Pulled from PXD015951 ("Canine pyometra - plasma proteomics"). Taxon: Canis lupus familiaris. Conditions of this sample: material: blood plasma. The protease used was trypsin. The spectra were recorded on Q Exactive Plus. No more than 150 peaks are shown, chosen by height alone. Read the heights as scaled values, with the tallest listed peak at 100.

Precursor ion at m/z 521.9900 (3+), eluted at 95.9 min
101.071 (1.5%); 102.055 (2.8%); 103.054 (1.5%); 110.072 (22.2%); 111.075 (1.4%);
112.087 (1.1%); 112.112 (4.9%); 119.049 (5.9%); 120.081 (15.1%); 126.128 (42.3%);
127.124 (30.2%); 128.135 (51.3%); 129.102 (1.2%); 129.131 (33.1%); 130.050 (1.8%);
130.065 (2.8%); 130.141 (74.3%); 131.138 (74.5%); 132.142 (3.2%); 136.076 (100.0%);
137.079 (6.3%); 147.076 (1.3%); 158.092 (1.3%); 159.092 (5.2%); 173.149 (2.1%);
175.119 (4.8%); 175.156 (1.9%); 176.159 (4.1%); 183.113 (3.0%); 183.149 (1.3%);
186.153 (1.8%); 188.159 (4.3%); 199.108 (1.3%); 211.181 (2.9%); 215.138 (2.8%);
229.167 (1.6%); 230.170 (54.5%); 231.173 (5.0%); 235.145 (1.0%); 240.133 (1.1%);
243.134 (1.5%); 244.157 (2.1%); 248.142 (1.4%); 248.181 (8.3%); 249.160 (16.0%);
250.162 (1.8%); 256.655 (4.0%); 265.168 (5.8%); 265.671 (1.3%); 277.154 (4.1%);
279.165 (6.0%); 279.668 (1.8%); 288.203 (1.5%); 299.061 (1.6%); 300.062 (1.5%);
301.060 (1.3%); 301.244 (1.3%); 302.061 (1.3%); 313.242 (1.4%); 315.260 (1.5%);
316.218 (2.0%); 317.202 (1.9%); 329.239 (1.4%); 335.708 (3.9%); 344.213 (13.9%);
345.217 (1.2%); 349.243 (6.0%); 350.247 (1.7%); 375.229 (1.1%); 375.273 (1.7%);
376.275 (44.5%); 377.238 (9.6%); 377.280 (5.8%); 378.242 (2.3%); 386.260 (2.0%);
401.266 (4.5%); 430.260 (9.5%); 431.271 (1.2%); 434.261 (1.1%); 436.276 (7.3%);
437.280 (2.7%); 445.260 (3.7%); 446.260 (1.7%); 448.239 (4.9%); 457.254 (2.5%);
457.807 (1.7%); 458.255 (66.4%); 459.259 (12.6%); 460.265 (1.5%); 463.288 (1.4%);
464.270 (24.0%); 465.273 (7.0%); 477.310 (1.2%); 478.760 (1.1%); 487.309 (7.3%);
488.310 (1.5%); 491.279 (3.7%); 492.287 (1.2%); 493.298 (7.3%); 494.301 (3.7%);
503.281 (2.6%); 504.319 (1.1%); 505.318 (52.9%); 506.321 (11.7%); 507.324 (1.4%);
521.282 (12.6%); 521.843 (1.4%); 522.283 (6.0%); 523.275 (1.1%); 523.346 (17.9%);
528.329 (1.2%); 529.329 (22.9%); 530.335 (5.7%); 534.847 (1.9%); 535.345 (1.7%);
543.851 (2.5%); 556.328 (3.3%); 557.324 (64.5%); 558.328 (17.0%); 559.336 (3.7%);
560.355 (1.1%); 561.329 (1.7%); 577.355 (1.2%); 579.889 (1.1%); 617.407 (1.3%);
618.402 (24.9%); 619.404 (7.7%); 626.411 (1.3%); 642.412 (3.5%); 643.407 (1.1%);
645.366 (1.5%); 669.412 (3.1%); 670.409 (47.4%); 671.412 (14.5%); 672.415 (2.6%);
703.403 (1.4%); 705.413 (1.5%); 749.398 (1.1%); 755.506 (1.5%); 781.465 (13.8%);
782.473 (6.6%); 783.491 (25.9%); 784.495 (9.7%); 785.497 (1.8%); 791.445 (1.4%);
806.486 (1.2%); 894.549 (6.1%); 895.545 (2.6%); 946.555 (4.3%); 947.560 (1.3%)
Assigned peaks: y(1) +K(+229.16) (376.275) | y(2) +E (505.318) | y(3) +L (618.402) | y(4) +Y (781.465) | y(5) +L (894.549) | y(6)++ +I (504.319) | b(1) +(+229.16)-N (344.213) | b(2) +N (458.255) | b(3) +V (557.324) | b(4) +I (670.409) | b(5) +L (783.491) | b(6) +Y (946.555) | y(2)-H2O (487.309) | y(2)-H2O++ (244.157) | a(1) (316.218) | a(2) (430.260) | a(3) (529.329) | a(4) (642.412) | int(LE-CO) (215.138) | int(LE) (243.134) | int(LY-CO) (249.160) | int(LY) (277.154) | imm(E) (102.055) | imm(Y) (136.076) | tag ion (230.170) | reporter ion (126.128) | reporter ion (127.124) | reporter ion (128.135) | reporter ion (129.131) | reporter ion (130.141) | reporter ion (131.138) | reporter ion isotope (132.142) | imm(Y) isotope (137.079) | tag ion isotope (231.173) | int(LY-CO) isotope (250.162) | b(1) isotope (345.217) | y(1) isotope (377.280) | b(2) isotope (459.259) | b(2) 2nd isotope (460.265) | y(2)-H2O isotope (488.310) | y(2) isotope (506.321) | y(2) 2nd isotope (507.324) | a(3) isotope (530.335) | b(3) isotope (558.328) | b(3) 2nd isotope (559.336) | y(3) isotope (619.404) | b(4) isotope (671.412) | b(4) 2nd isotope (672.415) | y(4) isotope (782.473) | b(5) isotope (784.495) | b(5) 2nd isotope (785.497) | y(5) isotope (895.545) | b(6) isotope (947.560)
Top hit: (+229.16)-NNVILYLEK(+229.16) (confidence 99%)
PTMs: a TMT 6/10/11-plex tag on the N-terminus and a TMT 6/10/11-plex tag on K9
Elemental formula: C67[13C]8H124N14[15N]2O19
Theoretical neutral mass: 1562.9438 Da
Explained intensity: 76%
Bonds covered: 8 of 8
Protein: Complement C3 (C3, A0A8C0NYP3)
Taxon: Canis lupus
Neutral mass: 1562.948 Da